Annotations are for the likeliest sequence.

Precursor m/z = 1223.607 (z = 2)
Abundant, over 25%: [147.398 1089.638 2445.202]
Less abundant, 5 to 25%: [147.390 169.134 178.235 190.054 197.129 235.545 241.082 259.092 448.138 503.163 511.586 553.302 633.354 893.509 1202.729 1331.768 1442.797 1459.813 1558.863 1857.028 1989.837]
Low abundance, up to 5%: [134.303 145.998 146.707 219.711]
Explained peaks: 633.354: y6; 893.509: y8 +FL; 1089.638: y10 +PV; 1202.729: y11 +I; 1331.768: y12 +E; 1459.813: y13 +Q; 1558.863: y14 +V; 190.054: b1 +[Acetyl]-M[Oxidation]; 448.138: b3 +EE; 1442.797: y13-NH3; 169.134: int(PV-CO); 197.129: int(PV); 241.082: int(EE-H2O); 259.092: int(EE); 503.163: int(EEED); 553.302: int(PVVQE)
Peptide: [Acetyl]-M[Oxidation]EEEDPVVQEIPVFLSQSLAK
Match probability: 90%
Alternatives: none close
Mods: acetylation on the N-terminus and oxidation on M1
Formula: C108H172N24O38S
Calculated monoisotopic mass: 2445.1985 Da
Intensity explained: 57%
Bond coverage: 9 of 20
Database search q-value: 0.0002
Protein: DNA-directed RNA polymerase III subunit RPC5 (LOC113494687, A0A7E5VL33)
Protein positions: 1-21
Taxon: Trichoplusia ni
Order not fixed by the main ion series: E4-V7, P12-V13, F14-L15, S16-K21

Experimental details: Organisms in this study: Spodoptera frugiperda and Trichoplusia ni. Sample details: strain: High Five; material: cells; extract: tryptic peptides, high pH reversed-phase prefractionated; method: MaxQuant Andromeda peak list, HCD FTMS. The protein sample was treated with trypsin for digestion. Fragment peaks have been charge-reduced to 1+ wherever their charge could be determined.